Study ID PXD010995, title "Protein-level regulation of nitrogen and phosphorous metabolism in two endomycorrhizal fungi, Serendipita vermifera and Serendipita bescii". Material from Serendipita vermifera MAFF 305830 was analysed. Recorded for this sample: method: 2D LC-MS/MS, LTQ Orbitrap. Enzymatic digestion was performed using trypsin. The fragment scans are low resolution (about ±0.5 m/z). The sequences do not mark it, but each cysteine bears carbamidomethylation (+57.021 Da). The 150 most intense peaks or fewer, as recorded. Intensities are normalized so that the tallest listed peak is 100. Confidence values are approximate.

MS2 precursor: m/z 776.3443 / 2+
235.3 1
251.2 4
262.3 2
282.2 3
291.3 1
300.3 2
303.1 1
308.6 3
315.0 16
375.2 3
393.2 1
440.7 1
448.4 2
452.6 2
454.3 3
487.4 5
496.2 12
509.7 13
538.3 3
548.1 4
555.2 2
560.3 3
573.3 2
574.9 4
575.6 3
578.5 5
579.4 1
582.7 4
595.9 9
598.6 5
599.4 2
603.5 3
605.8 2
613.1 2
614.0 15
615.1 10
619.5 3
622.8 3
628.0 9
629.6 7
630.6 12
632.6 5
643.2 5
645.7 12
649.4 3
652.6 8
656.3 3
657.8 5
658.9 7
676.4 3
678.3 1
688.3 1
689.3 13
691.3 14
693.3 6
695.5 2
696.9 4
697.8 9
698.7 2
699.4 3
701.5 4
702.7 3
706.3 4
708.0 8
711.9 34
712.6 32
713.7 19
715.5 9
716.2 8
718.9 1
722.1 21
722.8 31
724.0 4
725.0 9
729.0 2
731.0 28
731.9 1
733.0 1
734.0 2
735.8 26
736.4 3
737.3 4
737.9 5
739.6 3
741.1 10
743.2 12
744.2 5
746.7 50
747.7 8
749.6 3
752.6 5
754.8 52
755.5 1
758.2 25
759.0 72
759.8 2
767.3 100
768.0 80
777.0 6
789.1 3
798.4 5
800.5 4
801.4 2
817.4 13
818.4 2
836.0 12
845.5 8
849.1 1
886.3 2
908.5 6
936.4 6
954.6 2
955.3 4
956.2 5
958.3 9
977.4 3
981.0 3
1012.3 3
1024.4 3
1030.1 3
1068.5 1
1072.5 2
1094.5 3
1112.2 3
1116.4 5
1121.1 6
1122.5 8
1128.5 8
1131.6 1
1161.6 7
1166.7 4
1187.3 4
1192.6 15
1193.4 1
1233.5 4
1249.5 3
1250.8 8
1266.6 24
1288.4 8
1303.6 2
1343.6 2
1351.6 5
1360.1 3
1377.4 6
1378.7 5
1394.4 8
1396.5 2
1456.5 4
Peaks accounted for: none made
Potential peptides: no peptide assigned
Precursor neutral mass: 1550.674 Da